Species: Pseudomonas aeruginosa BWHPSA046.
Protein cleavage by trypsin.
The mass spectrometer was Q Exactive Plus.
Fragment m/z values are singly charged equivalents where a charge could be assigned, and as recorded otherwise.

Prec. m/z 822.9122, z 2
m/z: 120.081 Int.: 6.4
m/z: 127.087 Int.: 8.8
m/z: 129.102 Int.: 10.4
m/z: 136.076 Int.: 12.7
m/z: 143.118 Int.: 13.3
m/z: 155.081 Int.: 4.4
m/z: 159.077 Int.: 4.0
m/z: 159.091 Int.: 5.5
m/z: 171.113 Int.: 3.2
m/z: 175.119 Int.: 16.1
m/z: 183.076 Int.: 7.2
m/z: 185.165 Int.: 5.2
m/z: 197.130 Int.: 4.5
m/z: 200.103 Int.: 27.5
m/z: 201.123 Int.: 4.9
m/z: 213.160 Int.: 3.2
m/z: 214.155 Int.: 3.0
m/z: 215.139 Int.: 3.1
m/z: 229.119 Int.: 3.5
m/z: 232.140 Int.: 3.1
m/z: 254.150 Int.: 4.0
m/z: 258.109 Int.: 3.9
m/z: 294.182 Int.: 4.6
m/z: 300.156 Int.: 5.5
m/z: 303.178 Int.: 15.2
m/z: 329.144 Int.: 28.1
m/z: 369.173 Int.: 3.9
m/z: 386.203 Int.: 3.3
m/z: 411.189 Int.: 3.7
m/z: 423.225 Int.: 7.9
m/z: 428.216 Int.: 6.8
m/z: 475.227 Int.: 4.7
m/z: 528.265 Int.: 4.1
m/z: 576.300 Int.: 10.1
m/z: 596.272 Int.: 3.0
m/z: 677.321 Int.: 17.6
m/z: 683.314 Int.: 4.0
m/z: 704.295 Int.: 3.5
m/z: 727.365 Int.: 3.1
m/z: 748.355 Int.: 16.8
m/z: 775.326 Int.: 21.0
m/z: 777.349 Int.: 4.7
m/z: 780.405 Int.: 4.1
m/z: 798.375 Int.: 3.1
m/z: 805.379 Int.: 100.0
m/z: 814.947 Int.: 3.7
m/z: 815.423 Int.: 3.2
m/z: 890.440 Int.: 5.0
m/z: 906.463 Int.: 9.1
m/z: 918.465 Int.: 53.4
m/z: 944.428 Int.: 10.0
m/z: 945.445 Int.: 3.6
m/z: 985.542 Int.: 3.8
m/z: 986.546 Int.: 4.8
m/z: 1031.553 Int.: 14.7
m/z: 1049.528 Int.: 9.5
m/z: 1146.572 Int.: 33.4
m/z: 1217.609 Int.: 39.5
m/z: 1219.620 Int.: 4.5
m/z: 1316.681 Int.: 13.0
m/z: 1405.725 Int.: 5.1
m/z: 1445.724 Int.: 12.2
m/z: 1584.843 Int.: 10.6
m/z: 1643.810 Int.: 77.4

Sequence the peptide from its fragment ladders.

Precursor neutral mass is 1643.810 Da (m/z 822.9122, charge state 2+).

y series, C-terminal residue first, counted from water plus a proton (19.018):
y1 175.119: +156.101 = R
y2 232.140: +57.021 = G
y3 303.178: +71.038 = A
y5 475.227: +172.049 = possibly D + G (order not shown)
y7 677.321: +202.094 = possibly A + M, or T + T (order not shown)
y8 748.355: +71.034 = A
y9 805.379: +57.024 = G
y10 918.465: +113.086 = L/I
y11 1031.553: +113.088 = L/I
y12 1146.572: +115.019 = D
y13 1217.609: +71.037 = A
y14 1316.681: +99.072 = V
y15 1445.724: +129.043 = E
Subtract the last y ion from the whole peptide (MH+): 199.09 = possibly A + Q (order not shown)

b series from the N-terminal end, starting value H+ (1.007):
b2 200.103: +199.096 = possibly A + Q (order not shown)
b3 329.144: +129.041 = E
b4 428.216: +99.072 = V
b(n) 727.365: +299.149 = possibly L/I + W (order not shown)

So far the sequence reads <199.096>EVADLLGA<202.094><172.049>AGR, with masses in place of the unread parts. L stands for leucine or isoleucine, which have the same mass.

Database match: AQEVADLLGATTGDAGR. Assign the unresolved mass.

199.096: AQ, 199.096 by calculation
202.094: TT, 202.095 by calculation
172.049: GD, 172.048 by calculation
The peptide's calculated mass is 1643.811 Da.

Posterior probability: 99%
Fragment ions:
m/z 175.119: y(1)
m/z 232.140: y(2)
m/z 303.178: y(3)
m/z 475.227: y(5)
m/z 677.321: y(7)
m/z 748.355: y(8)
m/z 805.379: y(9)
m/z 918.465: y(10)
m/z 1031.553: y(11)
m/z 1146.572: y(12)
m/z 1217.609: y(13)
m/z 1316.681: y(14)
m/z 1445.724: y(15)
m/z 200.103: b(2)
m/z 329.144: b(3)
m/z 428.216: b(4)
m/z 727.365: b(7)
m/z 183.076: b(2)-NH3
m/z 411.189: b(4)-NH3
m/z 596.272: b(6)-H2O
m/z 143.118: internal-VA-CO
m/z 159.077: internal-TG
m/z 171.113: internal-VA
m/z 201.123: internal-EV-CO
m/z 229.119: internal-EV
m/z 258.109: internal-QE
m/z 300.156: internal-EVA